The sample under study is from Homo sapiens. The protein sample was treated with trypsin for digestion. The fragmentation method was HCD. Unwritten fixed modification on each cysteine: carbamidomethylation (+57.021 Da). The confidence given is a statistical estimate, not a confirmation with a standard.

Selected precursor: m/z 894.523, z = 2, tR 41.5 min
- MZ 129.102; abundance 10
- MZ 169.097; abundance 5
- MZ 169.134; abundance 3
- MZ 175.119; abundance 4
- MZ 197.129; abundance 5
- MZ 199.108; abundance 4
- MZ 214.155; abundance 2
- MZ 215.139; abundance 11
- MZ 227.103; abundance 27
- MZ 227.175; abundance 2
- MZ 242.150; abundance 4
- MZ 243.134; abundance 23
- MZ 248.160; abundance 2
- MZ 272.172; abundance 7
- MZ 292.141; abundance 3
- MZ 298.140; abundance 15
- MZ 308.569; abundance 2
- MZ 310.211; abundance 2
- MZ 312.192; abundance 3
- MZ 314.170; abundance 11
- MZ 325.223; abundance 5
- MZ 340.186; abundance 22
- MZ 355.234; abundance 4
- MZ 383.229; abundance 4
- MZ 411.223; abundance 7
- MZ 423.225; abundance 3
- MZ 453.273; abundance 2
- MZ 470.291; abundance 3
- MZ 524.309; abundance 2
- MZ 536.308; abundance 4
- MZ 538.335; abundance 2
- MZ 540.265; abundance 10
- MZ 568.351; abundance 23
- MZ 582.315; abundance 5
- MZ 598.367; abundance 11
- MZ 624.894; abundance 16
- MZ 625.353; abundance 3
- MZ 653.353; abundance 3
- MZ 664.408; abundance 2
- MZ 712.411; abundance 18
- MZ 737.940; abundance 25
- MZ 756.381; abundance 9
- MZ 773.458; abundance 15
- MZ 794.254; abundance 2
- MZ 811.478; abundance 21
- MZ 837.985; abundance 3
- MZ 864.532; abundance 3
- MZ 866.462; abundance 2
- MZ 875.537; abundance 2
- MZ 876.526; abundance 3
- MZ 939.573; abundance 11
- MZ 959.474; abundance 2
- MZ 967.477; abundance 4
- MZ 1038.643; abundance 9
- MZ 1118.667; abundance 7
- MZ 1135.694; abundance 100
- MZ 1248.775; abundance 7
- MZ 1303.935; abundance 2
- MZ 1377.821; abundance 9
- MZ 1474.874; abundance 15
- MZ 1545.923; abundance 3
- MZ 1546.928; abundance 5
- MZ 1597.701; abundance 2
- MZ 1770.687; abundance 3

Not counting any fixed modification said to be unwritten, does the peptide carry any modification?
No modifications to list.

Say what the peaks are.
175.119: y1+ +R
272.172: y2+ +P
598.367: y5+ +PTK
712.411: y6+ +N
811.478: y7+ +V
939.573: y8+ +K
470.291: y8++
1038.643: y9+ +V
1135.694: y10+ +P
568.351: y10++
1248.775: y11+ +L
624.894: y11++
1377.821: y12+ +E
1474.874: y13+ +P
737.940: y13++
1545.923: y14+ +A
773.458: y14++
837.985: y15++ +E
243.134: b2+ +LE
314.170: b3+ +A
411.223: b4+ +P
540.265: b5+ +E
653.353: b6+ +L
1118.667: y10-NH3+
215.139: a2+
383.229: a4+
625.353: a6+
169.097: internal-AP
169.134: internal-PV-CO
197.129: internal-PV
199.108: internal-PT
227.103: internal-PE
298.140: internal-EAP
310.211: internal-LPV
325.223: internal-PVK
340.186: internal-PEL
536.308: internal-PELPV
538.335: internal-PVKVN
664.408: internal-PELPVK
1546.928: y14+ M+1

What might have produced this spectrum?
LEAPELPVKVNPTKPR, 99%